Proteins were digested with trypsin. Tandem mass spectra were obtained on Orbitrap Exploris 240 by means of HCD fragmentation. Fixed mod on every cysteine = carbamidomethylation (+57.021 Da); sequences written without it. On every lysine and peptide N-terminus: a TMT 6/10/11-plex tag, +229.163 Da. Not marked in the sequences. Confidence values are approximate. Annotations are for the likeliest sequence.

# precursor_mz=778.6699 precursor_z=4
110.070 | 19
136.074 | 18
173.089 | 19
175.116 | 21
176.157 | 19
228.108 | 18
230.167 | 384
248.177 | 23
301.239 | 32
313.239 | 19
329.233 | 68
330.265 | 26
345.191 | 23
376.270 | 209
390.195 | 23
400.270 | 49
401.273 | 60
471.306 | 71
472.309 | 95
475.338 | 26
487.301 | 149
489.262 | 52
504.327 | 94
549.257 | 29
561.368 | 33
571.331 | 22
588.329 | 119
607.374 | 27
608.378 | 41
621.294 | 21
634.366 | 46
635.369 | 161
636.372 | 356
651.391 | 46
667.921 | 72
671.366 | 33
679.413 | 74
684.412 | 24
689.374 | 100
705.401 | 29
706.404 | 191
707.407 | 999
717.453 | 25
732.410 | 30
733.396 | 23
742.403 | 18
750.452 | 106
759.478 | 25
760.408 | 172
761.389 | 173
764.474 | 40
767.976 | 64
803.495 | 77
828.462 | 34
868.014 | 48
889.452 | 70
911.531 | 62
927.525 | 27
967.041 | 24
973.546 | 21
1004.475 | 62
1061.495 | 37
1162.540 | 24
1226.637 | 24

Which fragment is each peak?
230.167 (tag ion), 376.270 (y1), 390.195 (b1), 487.301 (y2-NH3), 489.262 (b2), 504.327 (y2), 561.368 (y5(2+)), 588.329 (b3), 634.366 (y3-NH3), 651.391 (y3), 667.921 (y7(2+)), 671.366 (b4-H2O), 689.374 (b4), 717.453 (y8(2+)), 742.403 (b5-H2O), 760.408 (b5), 764.474 (y4), 767.976 (y9(2+)), 803.495 (y10(2+)), 868.014 (y11(2+)), 889.452 (b6), 911.531 (y12(2+)), 967.041 (y13-NH3(2+)), 1004.475 (b7), 1061.495 (b8), 1162.540 (b9)

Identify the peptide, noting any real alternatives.
* CVVTAEDGTQSEATVNVKIFQK (confidence 0.99)

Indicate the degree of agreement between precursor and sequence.
We calculate m/z 778.6795, so the error is -12.4 ppm.

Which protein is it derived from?
Neural cell adhesion molecule 1 (Ncam1, P13595), residues 96 to 117.

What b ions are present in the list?
b1, b2, b3, b4, b5, b6, b7, b8 and b9.

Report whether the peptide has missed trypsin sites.
1 skipped, after K18.